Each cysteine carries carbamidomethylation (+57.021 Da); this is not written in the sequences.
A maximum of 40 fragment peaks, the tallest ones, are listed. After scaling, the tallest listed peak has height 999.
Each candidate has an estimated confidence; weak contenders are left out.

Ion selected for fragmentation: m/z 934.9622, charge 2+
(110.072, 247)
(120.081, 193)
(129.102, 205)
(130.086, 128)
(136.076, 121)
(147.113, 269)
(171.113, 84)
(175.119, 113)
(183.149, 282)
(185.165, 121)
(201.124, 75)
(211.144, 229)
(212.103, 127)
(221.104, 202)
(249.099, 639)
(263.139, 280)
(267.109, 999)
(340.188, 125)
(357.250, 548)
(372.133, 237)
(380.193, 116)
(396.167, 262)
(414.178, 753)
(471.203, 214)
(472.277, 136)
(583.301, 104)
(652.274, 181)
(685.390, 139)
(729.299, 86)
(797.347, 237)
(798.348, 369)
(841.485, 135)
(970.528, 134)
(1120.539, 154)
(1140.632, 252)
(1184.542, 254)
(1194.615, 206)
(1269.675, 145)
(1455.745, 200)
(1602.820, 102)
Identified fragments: [(110.072, "immonium H"), (120.081, "immonium F"), (129.102, "y1-H2O"), (130.086, "y1-NH3"), (147.113, "y1"), (171.113, "internal GI"), (183.149, "internal PI-CO"), (211.144, "internal PI"), (249.099, "b2-H2O"), (267.109, "b2"), (357.250, "y3"), (396.167, "b3-H2O"), (414.178, "b3"), (472.277, "y4"), (685.390, "y6"), (729.299, "b5"), (841.485, "y8"), (970.528, "y9"), (1140.632, "y11"), (1184.542, "b10"), (1269.675, "y12"), (1455.745, "y13"), (1602.820, "y14")]
Suggested sequence: EHFWEGIEGVNVDPIK
Estimated confidence: 99%
Modifications: none | Molecular formula: C86H125N21O26 | Calculated mass: 1867.9105 Da | Mass error: -0.3 ppm | Bonds covered: 10 of 15 | Protein: Polyglutamine-binding protein 1 (LOC118275330, A0A2H1WRA7) | Protein positions: 53-68

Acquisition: Species listed for the study: Spodoptera frugiperda and Trichoplusia ni. Digestion was done with trypsin. Where isotope peaks gave a fragment's charge, it was converted to its singly charged m/z.